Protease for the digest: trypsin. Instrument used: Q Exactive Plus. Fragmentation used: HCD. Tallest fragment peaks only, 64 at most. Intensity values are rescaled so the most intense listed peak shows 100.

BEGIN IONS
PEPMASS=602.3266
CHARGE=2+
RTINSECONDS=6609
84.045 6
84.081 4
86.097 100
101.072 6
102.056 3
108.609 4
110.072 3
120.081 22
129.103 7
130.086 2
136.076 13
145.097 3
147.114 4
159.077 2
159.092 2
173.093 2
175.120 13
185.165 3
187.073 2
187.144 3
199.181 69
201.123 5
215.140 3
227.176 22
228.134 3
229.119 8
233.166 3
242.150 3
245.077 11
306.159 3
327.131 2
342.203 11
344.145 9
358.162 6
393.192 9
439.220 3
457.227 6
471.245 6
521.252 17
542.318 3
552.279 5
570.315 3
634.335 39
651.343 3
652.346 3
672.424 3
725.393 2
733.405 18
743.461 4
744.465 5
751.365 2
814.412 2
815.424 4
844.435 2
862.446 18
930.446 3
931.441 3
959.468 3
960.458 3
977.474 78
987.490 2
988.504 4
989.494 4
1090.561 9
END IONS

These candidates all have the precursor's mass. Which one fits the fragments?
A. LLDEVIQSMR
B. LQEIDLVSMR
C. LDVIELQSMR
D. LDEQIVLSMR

Answer: A
For the b and y ions, the match counts are 13 for A, 5 for B, 8 for C and 6 for D.

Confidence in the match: high
Assignments:
y1 +R	175.120
y2 +M	306.159
y3 +S	393.192
y4 +Q	521.252
y5 +I	634.335
y6 +V	733.405
y7 +E	862.446
y8 +D	977.474
y9 +L	1090.561
b2 +LL	227.176
b3 +D	342.203
b4 +E	471.245
b5 +V	570.315
y7-H2O	844.435
y8-H2O	959.468
a2	199.181
a5	542.318
int. LD-CO	201.123
int. LD	229.119
int. IQ	242.150
int. DE	245.077
int. DEV	344.145
int. LDE	358.162
int. LDEV	457.227
imm E-H2O	84.045
imm L/I	86.097
imm Q	101.072
imm E	102.056